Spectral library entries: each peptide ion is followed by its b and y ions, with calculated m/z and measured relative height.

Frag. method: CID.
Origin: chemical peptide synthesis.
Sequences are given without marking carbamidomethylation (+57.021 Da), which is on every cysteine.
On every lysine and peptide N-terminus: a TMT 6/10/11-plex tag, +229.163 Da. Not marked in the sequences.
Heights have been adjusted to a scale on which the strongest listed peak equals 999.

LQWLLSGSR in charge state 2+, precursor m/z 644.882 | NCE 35
262.151 [20] y2
316.690 [40] y6²⁺
319.172 [50] y3
343.254 [549] b1
406.204 [180] y4
471.313 [629] b2
519.289 [240] y5
632.373 [200] y6
657.392 [579] b3
770.476 [999] b4
818.452 [599] y7
883.560 [759] b5
946.510 [889] y8
970.592 [290] b6
1027.614 [110] b7
1114.646 [260] b8

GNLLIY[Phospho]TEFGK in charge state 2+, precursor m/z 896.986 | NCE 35
287.192 [60] b1
376.276 [270] y1
401.235 [430] b2
433.297 [350] y2
514.319 [649] b3
580.366 [579] y3
583.788 [20] y7²⁺
627.403 [999] b4
640.330 [10] y8²⁺
696.872 [10] y9²⁺
709.408 [240] y4
740.487 [719] b5
753.894 [20] y10²⁺
810.456 [450] y5
983.516 [290] b6
1053.486 [729] y6
1084.564 [90] b7
1166.570 [769] y7
1213.607 [360] b8
1279.654 [639] y8
1360.675 [230] b9
1392.738 [170] y9
1417.697 [150] b10
1506.781 [70] y10

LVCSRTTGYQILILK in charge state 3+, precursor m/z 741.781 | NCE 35
343.254 [150] b1
376.276 [490] y1
423.247 [40] b5²⁺
442.323 [90] b2
473.771 [60] b6²⁺
489.360 [559] y2
524.295 [20] b7²⁺
552.805 [60] b8²⁺
560.371 [40] y7²⁺
588.881 [70] y8²⁺
602.444 [549] y3
634.337 [90] b9²⁺
639.405 [30] y9²⁺
689.385 [250] b4
689.929 [150] y10²⁺
698.366 [979] b10²⁺
715.528 [589] y4
754.908 [679] b11²⁺
767.980 [10] y11²⁺
811.496 [999] y12²⁺
828.612 [180] y5
845.486 [50] b5
867.992 [490] b13²⁺
891.511 [200] y13²⁺
924.534 [290] b14²⁺
941.045 [240] y14²⁺
946.534 [40] b6
956.671 [50] y6
1047.582 [30] b7
1104.603 [20] b8
1119.734 [20] y7
1176.755 [20] y8
1267.667 [20] b9
1378.851 [40] y10
1395.725 [30] b10
1508.809 [40] b11
1621.984 [10] y12
1734.977 [20] b13

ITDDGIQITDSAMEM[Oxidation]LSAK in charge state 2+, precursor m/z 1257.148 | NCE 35
376.276 [83] y1
444.302 [42] b2
447.313 [83] y2
534.345 [83] y3
559.329 [333] b3
647.429 [42] y4
674.356 [583] b4
731.377 [83] b5
794.464 [83] y5
844.461 [166] b6
891.963 [166] y14²⁺
923.507 [83] y6
972.520 [291] b7
1054.547 [42] y7
1085.604 [250] b8
1125.585 [999] y8
1186.652 [125] b9
1212.617 [624] y9
1301.679 [458] b10
1327.644 [83] y10
1428.691 [125] y11
1459.748 [42] b12
1590.788 [125] b13
1669.834 [42] y13
1719.831 [83] b14
1782.918 [42] y14
1839.939 [250] y15
1954.966 [42] y16

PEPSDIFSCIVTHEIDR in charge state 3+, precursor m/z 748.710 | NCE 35
290.146 [20] y2
335.169 [50] y5²⁺
385.693 [60] y6²⁺
403.230 [80] y3
456.266 [180] b2
491.769 [40] y8²⁺
532.273 [200] y4
553.318 [20] b3
571.785 [90] y9²⁺
615.301 [170] y10²⁺
640.350 [30] b4
669.331 [360] y5
688.835 [170] y11²⁺
755.377 [410] b5
770.379 [579] y6
802.891 [20] y13²⁺
846.406 [10] y14²⁺
856.929 [50] b13²⁺
868.461 [719] b6
869.448 [999] y7
894.933 [160] y15²⁺
921.451 [240] b14²⁺
977.993 [110] b15²⁺
982.532 [190] y8
1015.530 [180] b7
1035.506 [559] b16²⁺
1102.562 [90] b8
1142.562 [110] y9
1229.594 [130] y10
1262.592 [110] b9
1375.677 [60] b10
1376.663 [70] y11
1474.745 [40] b11
1575.793 [30] b12

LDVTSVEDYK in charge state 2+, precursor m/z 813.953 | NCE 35
343.254 [90] b1
376.276 [130] y1
458.281 [569] b2
539.339 [999] y2
557.350 [150] b3
654.366 [140] y3
658.397 [190] b4
745.429 [120] b5
783.409 [240] y4
844.498 [80] b6
882.477 [80] y5
969.509 [150] y6
973.540 [120] b7
1070.557 [230] y7
1088.567 [709] b8
1169.625 [240] y8
1251.631 [50] b9
1284.652 [110] y9

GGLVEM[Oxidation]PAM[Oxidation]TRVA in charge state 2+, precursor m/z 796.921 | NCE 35
344.213 [100] b2
345.224 [100] y3
446.272 [100] y4
457.297 [350] b3
519.241 [50] y9²⁺
556.366 [450] b4
568.776 [50] y10²⁺
593.308 [250] y5
664.345 [100] y6
685.408 [999] b5
702.862 [899] b11²⁺
752.397 [799] b12²⁺
761.397 [749] y7
832.444 [450] b6
908.433 [400] y8
1000.534 [50] b8
1037.475 [200] y9
1136.544 [150] y10
1147.569 [100] b9
1248.617 [50] b10